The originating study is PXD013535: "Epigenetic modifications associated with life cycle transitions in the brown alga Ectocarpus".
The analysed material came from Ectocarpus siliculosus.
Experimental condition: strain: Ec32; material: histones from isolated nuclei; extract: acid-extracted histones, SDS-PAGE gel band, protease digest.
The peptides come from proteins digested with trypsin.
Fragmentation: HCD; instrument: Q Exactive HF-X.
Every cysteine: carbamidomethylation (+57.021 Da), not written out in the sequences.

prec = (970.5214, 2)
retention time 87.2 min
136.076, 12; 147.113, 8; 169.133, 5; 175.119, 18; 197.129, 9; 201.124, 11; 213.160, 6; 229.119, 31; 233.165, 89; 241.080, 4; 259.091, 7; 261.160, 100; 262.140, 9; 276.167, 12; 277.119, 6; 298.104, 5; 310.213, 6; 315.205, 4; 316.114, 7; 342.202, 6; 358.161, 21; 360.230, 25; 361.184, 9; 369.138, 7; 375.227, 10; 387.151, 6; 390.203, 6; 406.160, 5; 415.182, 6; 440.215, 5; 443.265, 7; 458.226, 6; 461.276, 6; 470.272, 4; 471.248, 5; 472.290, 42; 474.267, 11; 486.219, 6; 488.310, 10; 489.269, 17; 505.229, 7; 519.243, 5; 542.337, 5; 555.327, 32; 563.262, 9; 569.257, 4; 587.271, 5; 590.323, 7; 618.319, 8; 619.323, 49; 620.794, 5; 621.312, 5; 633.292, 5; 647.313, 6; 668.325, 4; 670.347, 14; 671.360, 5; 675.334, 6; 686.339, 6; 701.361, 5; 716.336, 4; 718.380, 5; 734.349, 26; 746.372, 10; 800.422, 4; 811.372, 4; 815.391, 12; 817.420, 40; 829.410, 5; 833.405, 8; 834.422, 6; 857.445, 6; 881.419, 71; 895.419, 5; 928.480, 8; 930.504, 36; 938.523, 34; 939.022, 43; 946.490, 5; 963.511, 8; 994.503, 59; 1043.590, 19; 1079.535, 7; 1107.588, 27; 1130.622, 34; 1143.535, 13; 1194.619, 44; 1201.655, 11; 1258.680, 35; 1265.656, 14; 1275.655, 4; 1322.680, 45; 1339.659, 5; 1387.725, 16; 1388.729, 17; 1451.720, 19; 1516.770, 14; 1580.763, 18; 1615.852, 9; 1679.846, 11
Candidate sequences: {"RM(+15.99)PAFFETFPVILIDK": "90%"}
Mods: oxidation on M2
Calculated mass: 1939.0277 Da
Intensity explained: 11%
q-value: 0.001
Source protein: Photosystem II CP47 reaction center protein (psbB, D1J718)
Protein's organism: Ectocarpus siliculosus
Order taken from the database: R1-E7, T8-F9
Peak assignments: 147.11 y1, 262.14 y2, 375.23 y3, 488.31 y4, 563.26 b9-H2O++, 620.79 b10++, 895.42 b7, 938.52 precursor-CH4SO++, 939.02 precursor-CH4SO++ 13C, 1079.54 b9-CH4SO, 1143.54 b9, 1275.66 b11-CH4SO, 1339.66 b11
Apparently also in the isolation window: FIVEEGASLIFDM(+15.99)PVTR (2+, m/z 970.50): 175.12 y1, 261.16 b2, 276.17 y2, 360.23 b3, 472.29 y4, 618.32 b5, 619.32 y5, 675.33 b6, 734.35 y6, 746.37 b7, 833.41 b8, 881.42 y7, 946.49 b9, 994.50 y8, 1107.59 y9, 1194.62 y10, 1265.66 y11, 1322.68 y12, 1451.72 y13, 1580.76 y14, 1679.85 y15